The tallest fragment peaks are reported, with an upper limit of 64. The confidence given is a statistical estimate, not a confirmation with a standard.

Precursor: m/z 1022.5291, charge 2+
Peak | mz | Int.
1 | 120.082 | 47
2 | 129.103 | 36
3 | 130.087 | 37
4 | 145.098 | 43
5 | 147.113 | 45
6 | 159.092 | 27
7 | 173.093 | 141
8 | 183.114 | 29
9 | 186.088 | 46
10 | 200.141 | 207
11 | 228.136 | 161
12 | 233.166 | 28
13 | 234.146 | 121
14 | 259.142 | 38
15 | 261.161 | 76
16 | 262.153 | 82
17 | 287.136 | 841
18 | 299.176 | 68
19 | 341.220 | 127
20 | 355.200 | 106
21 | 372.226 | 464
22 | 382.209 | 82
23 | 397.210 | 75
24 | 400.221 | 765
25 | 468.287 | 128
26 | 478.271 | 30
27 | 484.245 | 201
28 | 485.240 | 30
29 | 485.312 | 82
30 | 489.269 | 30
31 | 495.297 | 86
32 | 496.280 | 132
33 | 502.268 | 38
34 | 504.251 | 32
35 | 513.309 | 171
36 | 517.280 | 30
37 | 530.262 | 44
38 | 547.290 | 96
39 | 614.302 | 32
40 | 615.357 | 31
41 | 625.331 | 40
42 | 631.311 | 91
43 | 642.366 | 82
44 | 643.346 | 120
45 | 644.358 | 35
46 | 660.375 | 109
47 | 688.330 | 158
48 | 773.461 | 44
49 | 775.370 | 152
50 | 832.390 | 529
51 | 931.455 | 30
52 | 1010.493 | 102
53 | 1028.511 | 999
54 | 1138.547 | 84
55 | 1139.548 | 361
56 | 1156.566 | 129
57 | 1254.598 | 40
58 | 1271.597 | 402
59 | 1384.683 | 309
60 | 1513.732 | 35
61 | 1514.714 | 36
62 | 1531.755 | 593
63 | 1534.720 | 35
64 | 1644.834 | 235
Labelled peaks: y(1) +K = 147.113 | y(2) +S = 234.146 | y(3) +Y = 397.210 | y(4) +S = 484.245 | y(5) +F = 631.311 | y(6) +G = 688.330 | y(7) +S = 775.370 | y(8) +G = 832.390 | y(9) +V = 931.455 | y(10) +P = 1028.511 | y(11) +Q = 1156.566 | y(12) +D = 1271.597 | y(13) +L = 1384.683 | y(14) +F = 1531.755 | y(15) +I = 1644.834 | b(2) +TA = 173.093 | b(3) +N = 287.136 | b(4) +I = 400.221 | b(5) +I = 513.309 | b(6) +F = 660.375 | b(7) +L = 773.461 | y(1)-H2O = 129.103 | y(1)-NH3 = 130.087 | y(10)-H2O = 1010.493 | y(11)-H2O = 1138.547 | y(11)-NH3 = 1139.548 | y(14)-H2O = 1513.732 | y(14)-NH3 = 1514.714 | b(4)-H2O = 382.209 | b(5)-H2O = 495.297 | b(5)-NH3 = 496.280 | b(6)-H2O = 642.366 | b(6)-NH3 = 643.346 | a(2) = 145.098 | a(3) = 259.142 | a(4) = 372.226 | a(5) = 485.312 | int. AN = 186.088 | int. NI-CO = 200.141 | int. NI = 228.136 | int. IF-CO = 233.166 | int. IF = 261.161 | int. NII = 341.220 | int. FLDQ = 504.251 | imm(F) = 120.082
Candidates:
1. TANIIFLDQPVGSGFSYSK [secure]
Molecular formula: C94H142N22O29
Share of listed intensity explained: 90%
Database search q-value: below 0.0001
Order taken from the database: T1-A2

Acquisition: Sample species: Arabidopsis thaliana. Conditions of this sample: strain: Col-0; genotype: wild type; material: seedlings (cotyledons); treatment: lincomycin; time: 6 days after sowing; extract: soluble protein fraction. Enzyme: trypsin. The instrument used was Q Exactive.